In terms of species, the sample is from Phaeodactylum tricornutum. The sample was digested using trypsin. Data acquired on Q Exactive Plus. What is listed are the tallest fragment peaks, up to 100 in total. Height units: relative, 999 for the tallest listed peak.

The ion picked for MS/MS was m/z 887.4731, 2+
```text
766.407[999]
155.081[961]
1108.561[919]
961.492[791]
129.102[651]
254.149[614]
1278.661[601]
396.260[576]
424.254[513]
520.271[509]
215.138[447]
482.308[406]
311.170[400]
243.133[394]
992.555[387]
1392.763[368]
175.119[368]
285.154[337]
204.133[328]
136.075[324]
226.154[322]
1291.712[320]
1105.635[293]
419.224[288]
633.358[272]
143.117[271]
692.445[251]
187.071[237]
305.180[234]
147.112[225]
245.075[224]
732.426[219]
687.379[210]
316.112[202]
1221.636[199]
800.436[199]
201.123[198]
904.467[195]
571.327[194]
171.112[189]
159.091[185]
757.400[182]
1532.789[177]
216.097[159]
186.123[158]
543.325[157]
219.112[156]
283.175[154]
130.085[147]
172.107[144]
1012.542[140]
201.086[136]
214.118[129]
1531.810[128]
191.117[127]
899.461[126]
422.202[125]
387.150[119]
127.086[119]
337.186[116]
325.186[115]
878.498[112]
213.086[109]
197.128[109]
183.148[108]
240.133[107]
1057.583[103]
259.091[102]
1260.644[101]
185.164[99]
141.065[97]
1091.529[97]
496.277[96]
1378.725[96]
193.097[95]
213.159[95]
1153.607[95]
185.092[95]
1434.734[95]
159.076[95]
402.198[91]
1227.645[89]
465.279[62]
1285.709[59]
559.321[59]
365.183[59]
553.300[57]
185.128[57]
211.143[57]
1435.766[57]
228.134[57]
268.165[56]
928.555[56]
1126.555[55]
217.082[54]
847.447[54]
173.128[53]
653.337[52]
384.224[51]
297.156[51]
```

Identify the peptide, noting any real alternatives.
IEPGVGLFGGDVLTNTGK [secure]

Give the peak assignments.
766.407 = y16++ | 1108.561 = y11+ | 961.492 = y10+ | 129.102 = y1-H2O+ | 254.149 = internal PGV | 1278.661 = y13+ | 424.254 = internal PGVGL | 520.271 = y5+ | 215.138 = a2+ | 311.170 = internal PGVG | 243.133 = b2+ | 204.133 = y2+ | 419.224 = y4+ | 633.358 = y6+ | 305.180 = y3+ | 147.112 = y1+ | 732.426 = y7+ | 1221.636 = y12+ | 904.467 = y9+ | 757.400 = y16-H2O++ | 186.123 = y2-H2O+ | 130.085 = y1-NH3+ | 214.118 = internal GVG | 1531.810 = y16+ | 1260.644 = y13-H2O+ | 1091.529 = y11-NH3+ | 496.277 = b5+ | 402.198 = y4-NH3+ | 553.300 = b6+ | 847.447 = y8+

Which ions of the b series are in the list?
b2, b5 and b6.

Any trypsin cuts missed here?
No.